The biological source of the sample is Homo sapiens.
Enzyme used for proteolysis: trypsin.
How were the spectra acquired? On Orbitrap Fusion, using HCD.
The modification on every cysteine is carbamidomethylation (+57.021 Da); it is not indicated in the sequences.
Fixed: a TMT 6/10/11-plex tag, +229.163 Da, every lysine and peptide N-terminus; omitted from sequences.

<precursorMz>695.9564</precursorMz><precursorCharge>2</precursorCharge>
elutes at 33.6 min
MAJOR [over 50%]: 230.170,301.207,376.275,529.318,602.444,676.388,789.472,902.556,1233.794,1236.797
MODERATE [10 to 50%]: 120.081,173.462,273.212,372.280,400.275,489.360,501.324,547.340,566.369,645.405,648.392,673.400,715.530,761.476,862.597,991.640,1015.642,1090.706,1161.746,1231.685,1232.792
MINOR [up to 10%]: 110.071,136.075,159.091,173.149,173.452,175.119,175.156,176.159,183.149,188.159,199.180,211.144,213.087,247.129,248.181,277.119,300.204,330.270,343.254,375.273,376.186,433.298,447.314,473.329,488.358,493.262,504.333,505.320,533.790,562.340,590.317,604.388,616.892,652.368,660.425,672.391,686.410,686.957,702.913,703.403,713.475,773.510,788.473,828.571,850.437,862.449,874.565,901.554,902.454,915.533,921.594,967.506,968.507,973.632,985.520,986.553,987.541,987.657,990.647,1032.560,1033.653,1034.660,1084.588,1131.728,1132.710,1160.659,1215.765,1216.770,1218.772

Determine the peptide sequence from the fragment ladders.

Neutral mass 1389.898 Da (precursor m/z 695.9564, 2+).

From a start of water plus a proton (19.018), the y ions read from the C-terminal end:
y1 376.275: +357.257 = K(+229.16)
y2 489.360: +113.085 = L/I
y3 602.444: +113.084 = L/I
y4 715.530: +113.086 = L/I
y5 862.597: +147.067 = F
y6 991.640: +129.043 = E
y7 1090.706: +99.066 = V
The last y ion falls 300.20 short of MH+, which corresponds to A with the terminal +229.16

b series from the N-terminal end, starting value H+ (1.007):
b1 301.207: +300.200 = A with the terminal +229.16
b2 400.275: +99.068 = V
b3 529.318: +129.043 = E
b4 676.388: +147.070 = F
b5 789.472: +113.084 = L/I
b6 902.556: +113.084 = L/I
b7 1015.642: +113.086 = L/I
MH+ minus water minus the last b ion: 357.25 = K(+229.16)

We match the spectrum to AVEFLLIK, calculated mass 1389.900 Da. Telling L from I takes more than these masses.

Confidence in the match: high
Identified fragments:
m/z 376.275: y1
m/z 489.360: y2
m/z 602.444: y3
m/z 715.530: y4
m/z 862.597: y5
m/z 991.640: y6
m/z 1090.706: y7
m/z 301.207: b1
m/z 400.275: b2
m/z 529.318: b3
m/z 676.388: b4
m/z 789.472: b5
m/z 902.556: b6
m/z 1015.642: b7
m/z 973.632: y6-H2O
m/z 273.212: a1
m/z 372.280: a2
m/z 501.324: a3
m/z 648.392: a4
m/z 761.476: a5
m/z 874.565: a6
m/z 686.957: p-H2O(2+)
m/z 277.119: internal EF
m/z 376.186: internal VEF
m/z 120.081: imm F
m/z 230.170: whole tag